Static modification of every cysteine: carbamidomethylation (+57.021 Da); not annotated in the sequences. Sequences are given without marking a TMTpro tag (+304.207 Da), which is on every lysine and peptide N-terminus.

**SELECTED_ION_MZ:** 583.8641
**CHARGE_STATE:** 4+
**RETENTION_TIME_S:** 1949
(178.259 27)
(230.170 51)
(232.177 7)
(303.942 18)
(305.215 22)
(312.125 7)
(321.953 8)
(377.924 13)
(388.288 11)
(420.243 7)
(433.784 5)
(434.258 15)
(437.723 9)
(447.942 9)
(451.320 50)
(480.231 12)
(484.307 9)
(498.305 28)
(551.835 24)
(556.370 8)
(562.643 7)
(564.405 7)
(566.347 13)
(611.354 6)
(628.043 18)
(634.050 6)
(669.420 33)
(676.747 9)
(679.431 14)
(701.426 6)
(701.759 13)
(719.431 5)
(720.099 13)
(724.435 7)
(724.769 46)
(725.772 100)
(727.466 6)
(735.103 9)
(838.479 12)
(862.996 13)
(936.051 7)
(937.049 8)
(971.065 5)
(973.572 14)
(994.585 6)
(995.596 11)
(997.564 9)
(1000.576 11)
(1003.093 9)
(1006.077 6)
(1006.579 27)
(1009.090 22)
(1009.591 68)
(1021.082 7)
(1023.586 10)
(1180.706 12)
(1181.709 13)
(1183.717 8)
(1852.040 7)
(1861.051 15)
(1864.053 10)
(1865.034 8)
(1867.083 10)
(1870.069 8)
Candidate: EKEPEKLDK (prob. 0.99)
Elemental formula: C80[13C]28H182N16[15N]8O30
Calculated monoisotopic mass: 2331.4156 Da
Precursor error: +5.0 ppm
Explained intensity: 22%
From protein: Splicing factor 3B subunit 2 (Sf3b2, Q3UJB0)
Precursor neutral mass: 2331.427 Da
Residues the ladder does not order: P4-E5
Labelled peaks: intact tag = 305.215, b2 2+ = 433.784, b1 = 434.258, y1 = 451.320, b3 2+ = 498.305, y4 2+ = 556.370, y2 = 566.347, b5 2+ = 611.354, b8 3+ = 628.043, y6 2+ = 669.420, y3 = 679.431, b3 = 995.596

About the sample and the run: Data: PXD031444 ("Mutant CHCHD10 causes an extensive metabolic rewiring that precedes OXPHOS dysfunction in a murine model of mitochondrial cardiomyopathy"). Sample from Mus musculus. The sample was digested using trypsin. Fragmentation was carried out by HCD, with Orbitrap Fusion Lumos as the instrument.